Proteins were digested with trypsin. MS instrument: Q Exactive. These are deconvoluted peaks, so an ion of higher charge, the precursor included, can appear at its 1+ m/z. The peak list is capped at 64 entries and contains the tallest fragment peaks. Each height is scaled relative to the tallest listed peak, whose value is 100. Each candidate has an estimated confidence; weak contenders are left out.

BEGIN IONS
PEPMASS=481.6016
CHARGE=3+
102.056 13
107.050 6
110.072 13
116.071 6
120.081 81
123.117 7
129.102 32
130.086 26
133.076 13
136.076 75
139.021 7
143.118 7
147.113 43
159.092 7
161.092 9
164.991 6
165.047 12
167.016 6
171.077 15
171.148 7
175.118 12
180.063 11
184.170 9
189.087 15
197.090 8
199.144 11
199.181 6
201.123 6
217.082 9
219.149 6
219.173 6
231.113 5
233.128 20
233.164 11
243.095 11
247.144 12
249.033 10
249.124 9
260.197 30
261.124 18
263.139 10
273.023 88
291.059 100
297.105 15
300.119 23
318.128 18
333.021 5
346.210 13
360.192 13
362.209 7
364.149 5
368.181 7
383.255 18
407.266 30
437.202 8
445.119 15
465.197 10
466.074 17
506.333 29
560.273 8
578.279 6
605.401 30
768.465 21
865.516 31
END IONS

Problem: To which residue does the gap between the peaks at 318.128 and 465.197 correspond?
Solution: Subtraction gives 147.069, which matches the residue mass of phenylalanine (F) (147.068).

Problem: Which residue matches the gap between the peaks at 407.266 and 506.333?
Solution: The step is 99.067; valine (V) has residue mass 99.068 and matches it.

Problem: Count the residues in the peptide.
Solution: A total of 12 residues.

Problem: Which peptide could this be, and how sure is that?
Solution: TSEFLPYVVFIK
Confidence: 99%
Other possibilities: none in contention

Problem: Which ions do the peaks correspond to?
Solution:
* 120.081 = imm. F
* 136.076 = imm. Y
* 147.113 = y1
* 129.102 = y1-H2O
* 865.516 = y7
* 260.197 = y2
* 407.266 = y3
* 605.401 = y5
* 506.333 = y4
* 130.086 = y1-NH3
* 300.119 = b3-H2O
* 768.465 = y6
* 233.128 = PY-CO internal
* 318.128 = b3
* 261.124 = PY internal
* 171.077 = b2-H2O
* 189.087 = b2
* 360.192 = PYV internal
* 346.210 = VVF internal
* 102.056 = imm. E
* 247.144 = VF internal
* 199.144 = VV internal
* 465.197 = b4
* 263.139 = YV internal
* 217.082 = SE internal
* 161.092 = a2
* 437.202 = a4
* 560.273 = b5-H2O
* 171.148 = VV-CO internal
* 362.209 = YVV internal
* 219.149 = VF-CO internal
* 578.279 = b5
* 364.149 = SEF internal

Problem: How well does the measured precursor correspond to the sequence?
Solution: Calculation gives m/z 481.6025, hence an error of -1.9 ppm.

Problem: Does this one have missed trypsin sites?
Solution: No.